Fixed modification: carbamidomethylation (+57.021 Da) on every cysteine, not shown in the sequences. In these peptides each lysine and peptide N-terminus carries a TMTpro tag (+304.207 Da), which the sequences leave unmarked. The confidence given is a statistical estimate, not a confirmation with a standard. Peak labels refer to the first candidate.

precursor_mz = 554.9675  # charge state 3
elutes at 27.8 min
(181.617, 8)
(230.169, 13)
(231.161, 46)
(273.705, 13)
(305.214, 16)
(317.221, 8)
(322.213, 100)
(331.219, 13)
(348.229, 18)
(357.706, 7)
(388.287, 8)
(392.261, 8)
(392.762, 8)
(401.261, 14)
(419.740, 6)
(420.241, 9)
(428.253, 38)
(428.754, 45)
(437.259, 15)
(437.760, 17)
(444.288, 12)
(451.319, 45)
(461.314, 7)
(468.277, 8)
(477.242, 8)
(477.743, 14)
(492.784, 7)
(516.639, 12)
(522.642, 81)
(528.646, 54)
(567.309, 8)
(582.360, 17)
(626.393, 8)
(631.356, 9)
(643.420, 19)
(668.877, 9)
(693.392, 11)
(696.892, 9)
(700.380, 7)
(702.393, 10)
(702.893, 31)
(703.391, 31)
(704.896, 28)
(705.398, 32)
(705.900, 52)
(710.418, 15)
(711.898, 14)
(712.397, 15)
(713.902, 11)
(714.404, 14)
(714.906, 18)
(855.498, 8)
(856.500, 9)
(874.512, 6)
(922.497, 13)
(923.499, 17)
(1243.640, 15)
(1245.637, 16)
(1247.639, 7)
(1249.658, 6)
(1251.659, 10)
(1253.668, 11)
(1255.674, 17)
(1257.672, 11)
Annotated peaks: 231.161: b1^2+, 305.214: tag ion, 322.213: b3-H3PO4^2+, 428.253: b5-H3PO4^2+, 451.319: y1, 461.314: b1, 477.242: b5^2+, 582.360: y2, 643.420: b3-H3PO4, 693.392: y3-NH3, 710.418: y3, 855.498: b5-H3PO4, 922.497: y5
Sequence: RLS[Phospho]PDQMK
Certainty: confident, 99%
PTMs: phosphorylation on S3 | Elemental formula: C56[13C]14H122N15[15N]4O22PS | Calculated mass: 1661.8821 Da | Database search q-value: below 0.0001 | From protein: Myopalladin (MYPN, Q86TC9) | Location: 99-106 | Taxon: Homo sapiens | Neutral mass: 1661.881 Da | Stretches of unproven order: L2-S3, P4-D5

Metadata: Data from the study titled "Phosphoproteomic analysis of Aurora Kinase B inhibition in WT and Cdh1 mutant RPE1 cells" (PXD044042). Sample species: Homo sapiens. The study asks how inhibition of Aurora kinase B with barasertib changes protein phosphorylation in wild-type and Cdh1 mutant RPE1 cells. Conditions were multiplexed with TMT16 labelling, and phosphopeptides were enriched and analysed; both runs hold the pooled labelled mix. Urea lysis, reduction/alkylation, LysC/trypsin digestion, TMT16 labelling, pooling, Fe-NTA phosphopeptide enrichment, StageTip desalting; hrMS2 on Orbitrap Eclipse (flow-through fractionated by basic reverse phase for RTS-SPS-MS3). Recorded for this sample: strain: RPE1; material: cells; tmt mix: wild type and Cdh1 mutant, barasertib and untreated. The peptides result from digestion with trypsin. MS2 spectra: HCD, acquired on Orbitrap Eclipse.